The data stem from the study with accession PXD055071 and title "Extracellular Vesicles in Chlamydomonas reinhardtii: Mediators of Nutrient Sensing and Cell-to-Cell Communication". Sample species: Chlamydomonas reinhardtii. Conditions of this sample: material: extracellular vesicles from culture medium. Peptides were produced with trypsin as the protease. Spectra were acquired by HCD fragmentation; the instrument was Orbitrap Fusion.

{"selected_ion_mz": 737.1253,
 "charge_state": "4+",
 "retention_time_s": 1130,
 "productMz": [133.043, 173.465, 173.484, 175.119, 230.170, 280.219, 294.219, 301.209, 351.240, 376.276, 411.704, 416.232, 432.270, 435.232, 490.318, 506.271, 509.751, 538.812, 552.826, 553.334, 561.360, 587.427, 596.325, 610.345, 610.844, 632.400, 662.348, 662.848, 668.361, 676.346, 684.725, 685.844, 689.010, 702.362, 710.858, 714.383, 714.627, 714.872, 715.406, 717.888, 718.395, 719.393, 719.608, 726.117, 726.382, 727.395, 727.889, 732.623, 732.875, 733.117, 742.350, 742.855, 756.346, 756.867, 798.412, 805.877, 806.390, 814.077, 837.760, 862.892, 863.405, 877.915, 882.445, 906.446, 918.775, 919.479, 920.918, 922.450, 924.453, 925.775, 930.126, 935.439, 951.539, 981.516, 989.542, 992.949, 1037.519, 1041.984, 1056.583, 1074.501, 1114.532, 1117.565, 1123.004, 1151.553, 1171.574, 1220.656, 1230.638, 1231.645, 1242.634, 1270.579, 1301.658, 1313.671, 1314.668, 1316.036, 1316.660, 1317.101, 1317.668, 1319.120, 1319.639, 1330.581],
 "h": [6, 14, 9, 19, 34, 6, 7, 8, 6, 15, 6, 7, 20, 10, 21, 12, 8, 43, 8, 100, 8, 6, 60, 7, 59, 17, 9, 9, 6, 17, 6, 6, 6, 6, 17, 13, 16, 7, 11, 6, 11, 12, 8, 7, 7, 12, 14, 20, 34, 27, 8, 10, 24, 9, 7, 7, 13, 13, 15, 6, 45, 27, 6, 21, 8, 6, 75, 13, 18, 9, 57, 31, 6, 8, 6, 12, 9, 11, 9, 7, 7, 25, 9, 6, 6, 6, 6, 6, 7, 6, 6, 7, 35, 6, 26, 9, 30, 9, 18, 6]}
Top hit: (+229.16)-K(+229.16)GGPYDDC(+57.02)C(+57.02)VDDIEK(+229.16)APYR, 0.99
Error: +1.8 ppm | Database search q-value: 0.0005 | From protein: Pherophorin domain-containing protein (CHLRE_06g272250v5, A0A2K3DNE7) | Organism: Chlamydomonas reinhardtii
Peak identities: imm(C(cam)) = 133.043, y1+ = 175.119, tag ion = 230.170, b1++ = 294.219, b3++ = 351.240, y5++ = 432.270, y3+ = 435.232, y4+ = 506.271, b6++ = 538.812, y7++ = 553.334, b1+ = 587.427, b7++ = 596.325, y8++ = 610.844, y9++ = 668.361, b8++ = 676.346, y10++ = 717.888, precursor-H2O++++ = 732.623, precursor-NH3++++ = 732.875, b9++ = 756.346, b10++ = 805.877, b15+++ = 814.077, b16+++ = 837.760, b11++ = 863.405, y12++ = 877.915, b12++ = 920.918, b18+++ = 924.453, y13++ = 935.439, y14++ = 992.949, b14++ = 1041.984, y15++ = 1074.501, y16++ = 1123.004